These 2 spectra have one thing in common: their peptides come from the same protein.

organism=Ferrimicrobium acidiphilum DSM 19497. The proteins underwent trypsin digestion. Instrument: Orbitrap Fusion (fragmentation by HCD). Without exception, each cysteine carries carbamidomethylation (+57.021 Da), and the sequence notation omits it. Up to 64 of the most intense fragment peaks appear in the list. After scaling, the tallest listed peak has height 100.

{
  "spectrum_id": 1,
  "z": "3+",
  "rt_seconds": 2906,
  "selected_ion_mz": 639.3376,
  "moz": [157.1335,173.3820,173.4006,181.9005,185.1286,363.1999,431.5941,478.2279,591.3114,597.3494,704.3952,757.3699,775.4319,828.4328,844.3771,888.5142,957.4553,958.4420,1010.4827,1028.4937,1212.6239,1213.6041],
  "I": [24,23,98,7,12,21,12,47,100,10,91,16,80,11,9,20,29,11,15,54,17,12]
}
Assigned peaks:
y(3) +STR: 363.20
y(4) +D: 478.23
y(5) +I: 591.31
y(6) +I: 704.40
y(7) +A: 775.43
y(8) +L: 888.51
b(2) +AL: 185.13
b(8): 757.37
b(10) +AE: 957.46
b(11) +A: 1028.49
b(13) +LA: 1212.62
b(11)-H2O: 1010.48
a(2): 157.13
Peptide call: ALDGTEGLAEALAIIDSTR
Confidence in the match: 99%

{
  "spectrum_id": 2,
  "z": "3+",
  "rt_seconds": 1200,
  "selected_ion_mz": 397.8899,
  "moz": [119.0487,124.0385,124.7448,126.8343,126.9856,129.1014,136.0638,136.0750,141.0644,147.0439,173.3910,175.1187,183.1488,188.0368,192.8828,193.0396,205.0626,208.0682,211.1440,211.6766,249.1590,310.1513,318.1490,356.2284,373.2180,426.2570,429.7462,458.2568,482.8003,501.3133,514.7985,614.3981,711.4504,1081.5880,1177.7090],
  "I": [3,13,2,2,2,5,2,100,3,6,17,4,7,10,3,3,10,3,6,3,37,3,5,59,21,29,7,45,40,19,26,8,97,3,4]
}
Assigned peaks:
y(1) +R: 175.12
y(3) +PT: 373.22
y(4) +K: 501.31
y(5) +I: 614.40
y(6) +P: 711.45
y(6) 2+: 356.23
y(7) 2+ +M(ox): 429.75
y(8) 2+ +G: 458.26
y(9) 2+ +L: 514.80
y(8)-CH4SO 2+: 426.26
y(9)-CH4SO 2+: 482.80
a(2): 249.16
internal PI-CO: 183.15
internal GM(ox): 205.06
internal PI: 211.14
internal LGM(ox): 318.15
Imm-Y: 136.08
Peptide call: YLGM(ox)PIKPTR
Confidence in the match: 99%

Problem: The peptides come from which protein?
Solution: PDZ domain (Also known as DHR or GLGF) (FEAC_18940, A0A0D8FT06).

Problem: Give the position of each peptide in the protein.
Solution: YLGMPIKPTR (146-155), ALDGTEGLAEALAIIDSTR (256-274).

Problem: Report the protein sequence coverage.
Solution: Residues covered: 29; residues in the protein: 364; coverage: 8%.